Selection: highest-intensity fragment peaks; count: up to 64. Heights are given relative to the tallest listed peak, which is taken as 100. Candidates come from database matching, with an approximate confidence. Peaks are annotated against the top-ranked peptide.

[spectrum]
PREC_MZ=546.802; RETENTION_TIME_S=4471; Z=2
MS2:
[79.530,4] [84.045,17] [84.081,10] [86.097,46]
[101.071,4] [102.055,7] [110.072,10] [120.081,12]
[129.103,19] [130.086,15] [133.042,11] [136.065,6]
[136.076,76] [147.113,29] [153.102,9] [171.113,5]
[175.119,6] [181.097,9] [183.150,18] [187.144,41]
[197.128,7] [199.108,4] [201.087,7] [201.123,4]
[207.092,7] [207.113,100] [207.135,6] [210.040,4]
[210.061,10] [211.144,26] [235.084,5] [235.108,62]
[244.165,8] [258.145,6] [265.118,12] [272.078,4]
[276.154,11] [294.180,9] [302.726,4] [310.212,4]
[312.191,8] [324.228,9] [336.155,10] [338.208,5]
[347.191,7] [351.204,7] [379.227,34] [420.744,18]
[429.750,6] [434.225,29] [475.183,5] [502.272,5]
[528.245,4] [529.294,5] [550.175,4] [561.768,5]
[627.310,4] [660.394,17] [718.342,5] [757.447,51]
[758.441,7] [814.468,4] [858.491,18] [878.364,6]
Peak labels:
147.113 y1+ +K
276.154 y2+ +E
347.191 y3+ +A
434.225 y4+ +S
660.394 y6+ +LI
757.447 y7+ +P
379.227 y7++
858.491 y8+ +T
429.750 y8++
235.108 b2+ +AY
336.155 b3+ +T
129.103 y1-H2O+
130.086 y1-NH3+
258.145 y2-H2O+
529.294 y5-H2O+
420.744 y8-H2O++
502.272 y9-H2O++
207.113 a2+
171.113 int TP-CO
181.097 int TP-H2O
183.150 int PL-CO
199.108 int TP
201.087 int AE
201.123 int IS
211.144 int PL
265.118 int YT
294.180 int TPL-H2O
312.191 int TPL
324.228 int PLI
84.045 imm(E-H2O)
84.081 imm(K-NH3)
86.097 imm(L/I)
102.055 imm(E)
136.076 imm(Y)
Putative IDs:
  AYTPLISAEK: almost certain, 99%
PTMs: none; Calculated mass: 1091.5863 Da; Share of listed intensity explained: 77%; Cleavages seen: 7 of 9; Order taken from the database: A1-Y2

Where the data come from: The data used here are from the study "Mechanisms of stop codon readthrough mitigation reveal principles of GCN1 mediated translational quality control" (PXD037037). Organisms in this study: Caenorhabditis elegans and Homo sapiens. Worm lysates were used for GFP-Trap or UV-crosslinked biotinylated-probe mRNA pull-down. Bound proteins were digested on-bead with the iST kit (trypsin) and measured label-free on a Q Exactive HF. Enzyme used for proteolysis: trypsin. Setup: Q Exactive HF, HCD.